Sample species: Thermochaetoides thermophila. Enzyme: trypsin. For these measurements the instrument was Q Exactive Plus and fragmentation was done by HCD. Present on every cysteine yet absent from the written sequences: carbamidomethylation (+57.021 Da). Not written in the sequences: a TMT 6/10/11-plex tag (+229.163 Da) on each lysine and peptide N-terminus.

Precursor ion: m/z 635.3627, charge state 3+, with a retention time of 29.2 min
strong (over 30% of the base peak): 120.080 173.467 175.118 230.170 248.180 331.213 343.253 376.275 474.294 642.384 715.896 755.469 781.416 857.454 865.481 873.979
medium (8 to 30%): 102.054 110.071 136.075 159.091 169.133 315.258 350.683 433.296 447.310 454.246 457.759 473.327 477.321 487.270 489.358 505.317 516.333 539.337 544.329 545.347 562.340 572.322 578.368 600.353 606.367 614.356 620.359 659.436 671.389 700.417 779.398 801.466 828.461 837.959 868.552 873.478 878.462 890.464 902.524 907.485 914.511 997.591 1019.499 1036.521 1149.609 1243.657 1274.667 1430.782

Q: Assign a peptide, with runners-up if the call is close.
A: LMPAILEMDKER (confidence 0.99)

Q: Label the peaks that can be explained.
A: 102.05: E immonium, 175.12: y(1), 230.17: whole tag, 315.26: a(1), 331.21: y(3)++, 343.25: b(1), 454.25: y(5)++, 474.29: b(2), 642.38: b(4), 715.90: y(10)++, 755.47: b(5), 781.42: y(11)++, 865.48: b(11)++, 868.55: b(6), 890.46: y(5)-NH3, 907.49: y(5), 997.59: b(7), 1019.50: y(6)-NH3, 1036.52: y(6), 1149.61: y(7), 1243.66: b(9), 1430.78: y(10)

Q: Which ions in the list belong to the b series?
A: b1, b2, b4, b5, b6, b7, b9 and b11.

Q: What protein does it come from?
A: WW domain-containing protein (CTHT_0021190, G0S8B9, Chaetomium thermophilum), residues 184 to 195.

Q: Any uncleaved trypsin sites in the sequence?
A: Yes; the enzyme missed 1, after K10.